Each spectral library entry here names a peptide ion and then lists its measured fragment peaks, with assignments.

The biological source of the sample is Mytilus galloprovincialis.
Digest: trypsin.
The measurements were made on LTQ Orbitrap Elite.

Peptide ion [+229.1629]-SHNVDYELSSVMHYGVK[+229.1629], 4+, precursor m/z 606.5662
110.071 75 imm H
136.076 35 imm Y
159.092 4
186.124 5
230.170 52 cleaved tag
251.103 9 internal-DY-CO
253.242 70
257.255 66
259.275 85
265.118 5
269.108 5 internal-MH
273.135 7 internal-HY-CO
279.098 8 internal-DY
301.130 8 internal-HY
317.203 13 b1
344.215 7
376.276 55 y1
408.140 8 internal-DYE
426.268 10 a2
436.251 7 b2-H2O
443.281 13
454.261 62 b2
473.328 7
475.344 9 y2
514.319 7
532.365 67 y3
568.303 26 b3
578.354 5
586.413 37
627.403 14
632.019 5
639.380 7 a4
667.375 7 b4
695.430 100 y4
720.557 5
726.842 6
756.519 7
782.401 26 b5
792.443 4
818.707 4
832.488 36 y5
844.715 5
883.185 4
892.871 4
945.461 6 b6
963.529 25 y6
983.648 6
1054.676 5
1056.603 6
1057.522 6
1057.687 10
1074.504 20 b7
1158.183 5
1253.221 6
1384.739 5
1400.416 6
1442.106 6
1460.872 5
1478.862 6
1547.511 6
1573.255 6
1699.270 6
1772.540 7
1930.417 7
Assignment confidence: 99%

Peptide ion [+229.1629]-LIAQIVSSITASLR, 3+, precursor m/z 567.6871
101.071 8 imm Q
112.419 5
117.367 4
124.791 4
131.447 4
147.401 4
149.004 4
150.759 4
153.220 4
154.267 4
157.680 4
164.155 4
173.128 6
177.991 9
191.208 4
197.227 4
200.228 4
211.394 4
221.197 5
273.692 6
295.516 5
299.323 6
299.905 5
305.169 5
314.332 5
343.254 10 b1
353.931 5
391.176 5
411.422 5
414.738 5
440.016 7
442.604 6
446.271 10 y4
456.335 24 b2
467.487 6
527.375 48 b3
528.824 6
544.401 13
547.319 16 y5
627.439 11 a4
655.434 100 b4
659.275 7
660.404 9 y6
747.435 13 y7
751.206 6
768.518 49 b5
769.734 7
770.620 6
831.495 6
834.464 59 y8
869.735 7
900.703 10
932.280 7
933.538 25 y9
1014.771 8
1168.141 8
1211.256 11
1223.010 8
1289.820 9
1303.653 10
1313.942 10
1328.503 9
1352.533 8
1655.429 10
Assignment confidence: 99%